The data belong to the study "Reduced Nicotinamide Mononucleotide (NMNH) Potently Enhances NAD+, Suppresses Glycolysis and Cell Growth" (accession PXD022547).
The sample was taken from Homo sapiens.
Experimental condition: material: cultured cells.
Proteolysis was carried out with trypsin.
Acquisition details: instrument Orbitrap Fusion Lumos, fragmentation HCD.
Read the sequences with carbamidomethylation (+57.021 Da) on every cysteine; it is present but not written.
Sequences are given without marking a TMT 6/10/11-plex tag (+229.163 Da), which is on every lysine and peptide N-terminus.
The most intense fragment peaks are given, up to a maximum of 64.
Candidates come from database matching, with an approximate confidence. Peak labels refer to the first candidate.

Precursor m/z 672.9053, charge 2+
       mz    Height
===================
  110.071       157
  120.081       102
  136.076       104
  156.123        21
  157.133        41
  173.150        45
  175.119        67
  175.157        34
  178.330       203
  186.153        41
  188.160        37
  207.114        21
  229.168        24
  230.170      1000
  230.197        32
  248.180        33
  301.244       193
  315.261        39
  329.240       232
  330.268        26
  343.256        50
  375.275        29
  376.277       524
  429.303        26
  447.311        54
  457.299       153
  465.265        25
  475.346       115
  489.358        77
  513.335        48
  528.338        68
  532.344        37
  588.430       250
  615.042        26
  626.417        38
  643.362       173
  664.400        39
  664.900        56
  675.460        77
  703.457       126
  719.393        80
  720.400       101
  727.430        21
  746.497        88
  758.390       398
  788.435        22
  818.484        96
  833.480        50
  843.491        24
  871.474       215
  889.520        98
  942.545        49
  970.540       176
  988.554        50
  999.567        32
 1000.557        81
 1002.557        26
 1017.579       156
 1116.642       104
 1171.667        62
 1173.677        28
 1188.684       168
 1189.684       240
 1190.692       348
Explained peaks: 110.07 imm(H), 120.08 imm(F), 230.17 whole tag, 315.26 a1, 343.26 b1, 376.28 y1, 513.34 y2, 626.42 y3, 664.40 precursor-NH3²⁺, 664.90 precursor-NH3²⁺+i, 719.39 b4, 1002.56 y6
Call: LFNDIHK
Confidence: 0.85
Alternatives: another sequence or form, probability 0.15
Monoisotopic mass: 1343.7967 Da
Error: -0.5 ppm
Matched intensity: 30%
Cleavages seen: 4 of 6
Organism: Homo sapiens
Residues whose order the peaks leave open: F2-D4
Looks chimeric with: VQADDLVK (2+, m/z 673.41): 457.30 b2, 475.35 y2, 528.34 b3, 588.43 y3, 643.36 b4, 703.46 y4, 758.39 b5, 818.48 y5, 871.47 b6, 889.52 y6, 970.54 b7, 1017.58 y7